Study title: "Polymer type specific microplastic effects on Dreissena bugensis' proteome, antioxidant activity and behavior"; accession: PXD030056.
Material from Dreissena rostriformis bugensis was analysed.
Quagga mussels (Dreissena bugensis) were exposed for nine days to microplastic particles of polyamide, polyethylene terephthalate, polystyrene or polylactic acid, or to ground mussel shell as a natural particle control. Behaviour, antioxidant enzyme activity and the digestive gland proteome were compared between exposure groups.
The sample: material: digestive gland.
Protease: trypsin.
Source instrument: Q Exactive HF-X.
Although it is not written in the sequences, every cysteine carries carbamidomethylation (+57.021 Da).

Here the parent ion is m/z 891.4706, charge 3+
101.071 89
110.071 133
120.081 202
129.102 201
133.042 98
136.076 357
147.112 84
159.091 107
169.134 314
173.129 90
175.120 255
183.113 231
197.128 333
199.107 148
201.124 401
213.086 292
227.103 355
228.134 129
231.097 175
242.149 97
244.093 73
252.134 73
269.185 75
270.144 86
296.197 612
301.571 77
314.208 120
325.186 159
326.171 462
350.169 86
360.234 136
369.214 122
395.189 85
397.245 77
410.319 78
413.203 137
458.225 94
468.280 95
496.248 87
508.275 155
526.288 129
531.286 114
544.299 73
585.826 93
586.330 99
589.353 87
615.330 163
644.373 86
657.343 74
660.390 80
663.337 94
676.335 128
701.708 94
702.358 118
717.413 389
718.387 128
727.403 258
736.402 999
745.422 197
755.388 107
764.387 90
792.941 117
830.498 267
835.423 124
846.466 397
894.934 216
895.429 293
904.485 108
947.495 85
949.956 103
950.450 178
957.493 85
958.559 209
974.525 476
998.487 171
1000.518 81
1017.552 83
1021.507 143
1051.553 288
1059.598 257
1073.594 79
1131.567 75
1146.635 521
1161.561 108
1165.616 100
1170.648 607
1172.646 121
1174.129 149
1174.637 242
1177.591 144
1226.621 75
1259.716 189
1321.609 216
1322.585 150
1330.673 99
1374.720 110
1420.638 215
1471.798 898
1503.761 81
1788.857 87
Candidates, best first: {"VPEPLNLLHTDLCPVQTTIQVER": 0.99}
Elemental formula: C117H194N32O37S | Calculated monoisotopic mass: 2671.4003 Da | Intensity explained: 27% | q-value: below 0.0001
Annotated peaks:
immonium Q 101.071
immonium H 110.071
immonium C(cam) 133.042
a2 169.134
y1 175.120
b2 197.128
int. PLN 325.186
b3 326.171
y4 531.286
y10++ 585.826
y10++ M+1 586.330
b11++ 615.330
y5 644.373
y6-H2O 727.403
y6 745.422
y7 846.466
y8-NH3 957.493
y8 974.525
y9 1073.594
y20-NH3++ 1165.616
y10 1170.648
y20++ 1174.129
y20++ M+1 1174.637
y11 1330.673